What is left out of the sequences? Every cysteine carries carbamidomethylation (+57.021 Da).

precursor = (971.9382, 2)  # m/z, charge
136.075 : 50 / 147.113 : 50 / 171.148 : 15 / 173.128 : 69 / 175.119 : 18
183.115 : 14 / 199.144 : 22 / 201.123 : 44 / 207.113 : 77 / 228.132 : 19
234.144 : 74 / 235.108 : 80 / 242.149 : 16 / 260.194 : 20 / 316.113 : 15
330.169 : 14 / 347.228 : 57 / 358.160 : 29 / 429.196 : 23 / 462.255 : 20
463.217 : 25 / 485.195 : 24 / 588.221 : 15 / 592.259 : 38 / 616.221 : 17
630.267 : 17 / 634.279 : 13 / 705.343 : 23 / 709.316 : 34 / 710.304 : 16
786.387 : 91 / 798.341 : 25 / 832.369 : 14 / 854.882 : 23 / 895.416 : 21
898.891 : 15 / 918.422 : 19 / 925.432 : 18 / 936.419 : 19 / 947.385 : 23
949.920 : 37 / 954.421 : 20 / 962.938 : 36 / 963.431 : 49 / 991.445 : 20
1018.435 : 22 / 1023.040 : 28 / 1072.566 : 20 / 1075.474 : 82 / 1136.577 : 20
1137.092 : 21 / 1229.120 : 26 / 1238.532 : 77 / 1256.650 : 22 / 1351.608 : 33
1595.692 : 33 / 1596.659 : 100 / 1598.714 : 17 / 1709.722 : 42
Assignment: no confident match
Precursor neutral mass: 1941.862 Da

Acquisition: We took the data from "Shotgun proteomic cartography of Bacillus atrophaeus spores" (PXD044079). The sample analysed here came from Bacillus atrophaeus ATCC 9372. Conditions of this sample: strain: ATCC 9372; material: spores; extract: SDS-PAGE single band, trypsin digest. Cleaved with trypsin. MS/MS acquired on Q Exactive HF.